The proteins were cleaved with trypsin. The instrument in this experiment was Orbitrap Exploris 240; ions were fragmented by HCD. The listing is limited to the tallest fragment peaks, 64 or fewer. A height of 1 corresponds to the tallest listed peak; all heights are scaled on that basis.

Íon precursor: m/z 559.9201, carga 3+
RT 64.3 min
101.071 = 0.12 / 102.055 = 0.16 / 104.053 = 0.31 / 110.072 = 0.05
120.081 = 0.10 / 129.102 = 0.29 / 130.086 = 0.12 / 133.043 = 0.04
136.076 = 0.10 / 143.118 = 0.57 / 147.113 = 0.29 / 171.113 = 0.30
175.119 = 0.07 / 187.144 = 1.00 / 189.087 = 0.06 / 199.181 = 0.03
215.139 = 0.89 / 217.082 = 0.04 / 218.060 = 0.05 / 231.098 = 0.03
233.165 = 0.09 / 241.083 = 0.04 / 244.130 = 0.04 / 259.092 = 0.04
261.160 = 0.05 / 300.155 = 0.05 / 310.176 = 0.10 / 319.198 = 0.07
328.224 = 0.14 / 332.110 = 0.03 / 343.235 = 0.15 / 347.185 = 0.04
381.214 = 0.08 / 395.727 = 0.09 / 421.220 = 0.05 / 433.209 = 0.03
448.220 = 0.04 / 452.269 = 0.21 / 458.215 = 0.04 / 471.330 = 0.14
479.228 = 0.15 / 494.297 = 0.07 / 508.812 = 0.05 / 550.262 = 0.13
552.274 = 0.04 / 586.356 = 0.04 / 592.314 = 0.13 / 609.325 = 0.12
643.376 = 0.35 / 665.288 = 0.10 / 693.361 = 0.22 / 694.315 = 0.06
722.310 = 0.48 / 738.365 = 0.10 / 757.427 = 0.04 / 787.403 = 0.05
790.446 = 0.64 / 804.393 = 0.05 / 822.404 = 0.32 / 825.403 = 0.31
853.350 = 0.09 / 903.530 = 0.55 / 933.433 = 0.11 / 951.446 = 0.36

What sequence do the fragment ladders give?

The precursor at m/z 559.9201, charge 3+, has a neutral mass of 1676.738 Da.

y series, C-terminal residue first, counted from water plus a proton (19.018):
y1 147.113: +128.095 = K
y2 310.176: +163.063 = Y
y3 381.214: +71.038 = A
y4 494.297: +113.083 = L/I
y5 609.325: +115.028 = D
y6 738.365: +129.040 = E
y7 825.403: +87.038 = S
MH+ - last y ion: 852.34 = a stretch that the mass alone does not identify

Start at 1.007 (a proton) and follow the b series from the N-terminus:
b? 421.220: +420.213 = a stretch that the mass alone does not identify
b? 550.262: +129.042 = E
b? 665.288: +115.026 = possibly D
b? 722.310: +57.022 = G
b? 853.350: +131.040 = M

What the steps support is {420.213}E{115.026}GMSEDLAYK; they leave the rest open. L = Leu or Ile.

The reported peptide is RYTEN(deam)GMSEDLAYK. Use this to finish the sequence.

RYT accounts for the 420.213 gap (calc. 420.212).
N(deam) accounts for the 115.026 gap (calc. 115.027).
Peptide mass: 1676.735 Da (calculated).

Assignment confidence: 99%
Assignments:
y1	147.113
y2	310.176
y3	381.214
y4	494.297
y5	609.325
y6	738.365
y7	825.403
b3	421.220
b4	550.262
b5	665.288
b6	722.310
b7	853.350
y1-H2O	129.102
y1-NH3	130.086
a6	694.315
internal DLA	300.155
internal SED	332.110
immonium E	102.055
immonium M	104.053
immonium Y	136.076